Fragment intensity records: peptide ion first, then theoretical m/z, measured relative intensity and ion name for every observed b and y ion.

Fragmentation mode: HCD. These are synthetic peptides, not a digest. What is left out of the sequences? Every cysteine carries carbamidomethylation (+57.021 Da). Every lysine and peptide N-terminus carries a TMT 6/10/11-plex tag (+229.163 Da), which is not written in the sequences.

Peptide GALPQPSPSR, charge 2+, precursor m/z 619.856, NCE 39
175.119 26 y1
262.151 1 y2
287.192 15 b1
358.229 64 b2
446.236 3 y4
471.313 100 b3
543.289 24 y5
568.366 4 b4
671.347 2 y6
696.424 54 b5
768.400 55 y7
793.477 2 b6
880.509 14 b7
881.484 16 y8
952.521 7 y9
1064.594 8 b9

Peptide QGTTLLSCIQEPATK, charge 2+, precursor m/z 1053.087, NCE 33
358.229 24 b1
376.276 28 y1
415.250 8 b2
477.323 20 y2
516.298 13 b3
548.361 3 y3
617.346 20 b4
645.413 100 y4
730.430 29 b5
774.456 14 y5
843.514 26 b6
902.514 13 y6
930.546 10 b7
1015.599 6 y7
1090.576 8 b8
1175.629 7 y8
1203.661 6 b9
1262.661 11 y9
1331.719 7 b10
1375.745 4 y10
1460.762 10 b11
1488.829 1 y11
1589.877 1 y12
1747.946 1 y14

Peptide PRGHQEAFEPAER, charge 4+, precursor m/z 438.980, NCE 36
175.119 27 y1
236.629 20 y4^2+
269.159 5 b5^3+
270.676 1 b3^2+
304.162 8 y2
312.173 16 b6^3+
335.852 7 b7^3+
339.206 22 b4^2+
375.199 25 y3
403.235 27 b5^2+
467.756 100 b6^2+
472.251 78 y4
503.275 79 b7^2+
540.346 1 b3
576.809 13 b8^2+
601.294 5 y5
641.331 4 b9^2+
677.404 5 b4
748.362 3 y6
819.400 1 y7
934.506 2 b6
1005.543 2 b7

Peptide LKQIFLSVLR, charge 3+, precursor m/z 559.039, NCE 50
175.119 100 y1
288.203 8 y2
343.254 26 b1
350.760 25 b2^2+
387.271 9 y3
414.789 78 b3^2+
471.331 50 b4^2+
474.303 12 y4
544.865 30 b5^2+
587.388 14 y5
601.407 9 b6^2+
700.512 4 b2
734.456 10 y6
828.571 7 b3
847.540 8 y7
975.599 6 y8

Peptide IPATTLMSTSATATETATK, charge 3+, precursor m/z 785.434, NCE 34
343.254 37 b1
376.276 72 y1
477.323 99 y2
548.361 57 y3
612.392 15 b4
649.408 100 y4
713.440 52 b5
778.451 51 y5
826.524 76 b6
879.498 78 y6
950.536 34 y7
957.564 38 b7
1044.596 18 b8
1051.583 22 y8
1122.620 10 y9
1145.644 14 b9

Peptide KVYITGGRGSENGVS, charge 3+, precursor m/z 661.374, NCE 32
106.050 15 y1
205.118 11 y2
294.218 33 b1^2+
343.752 53 b2^2+
425.284 100 b3^2+
481.826 56 b4^2+
532.349 29 b5^2+
560.860 5 b6^2+
587.428 9 b1
667.421 5 b8^2+
803.969 11 b11^2+
860.991 16 b12^2+
889.502 87 b13^2+
919.423 15 y10
939.036 11 b14^2+
1020.470 33 y11
1133.555 18 y12
1296.618 13 y13
1395.686 5 y14

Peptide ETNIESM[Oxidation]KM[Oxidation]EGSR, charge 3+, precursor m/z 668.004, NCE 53
175.119 73 y1
262.151 10 y2
319.172 71 y3
359.213 78 b1
448.215 21 y4
460.260 46 b2
574.303 100 b3
687.387 27 b4
816.430 19 b5
903.462 8 b6

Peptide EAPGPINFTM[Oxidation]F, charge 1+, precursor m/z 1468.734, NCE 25
313.122 1 y2
359.213 12 b1
414.169 1 y3
430.250 37 b2
527.303 7 b3
584.324 16 b4
675.281 3 y5
681.377 1 b5
794.461 43 b6
885.417 9 y7
908.504 29 b7
942.439 5 y8
1039.492 100 y9
1055.572 35 b8
1110.529 40 y10
1156.620 25 b9
1303.655 17 b10

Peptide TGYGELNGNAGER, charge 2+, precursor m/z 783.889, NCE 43
175.119 100 y1
304.162 6 y2
331.218 39 b1
361.183 14 y3
388.239 35 b2
432.220 21 y4
546.263 6 y5
551.303 27 b3
603.284 16 y6
608.324 22 b4
717.327 9 y7
737.367 63 b5
830.411 18 y8
850.451 13 b6
959.454 3 y9
964.494 8 b7
1016.476 9 y10
1021.515 5 b8
1135.558 4 b9
1179.539 3 y11
1236.560 8 y12

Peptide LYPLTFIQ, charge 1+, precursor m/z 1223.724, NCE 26
343.254 15 b1
506.318 60 b2
508.277 2 y4
603.370 6 b3
716.454 30 b4
718.413 29 y6
817.502 41 b5
881.477 20 y7
964.570 64 b6
1077.655 100 b7

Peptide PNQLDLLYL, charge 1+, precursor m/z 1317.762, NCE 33
441.266 11 b2
569.324 24 b3
682.409 17 b4
797.435 100 b5
910.520 54 b6
1023.604 46 b7
1186.667 17 b8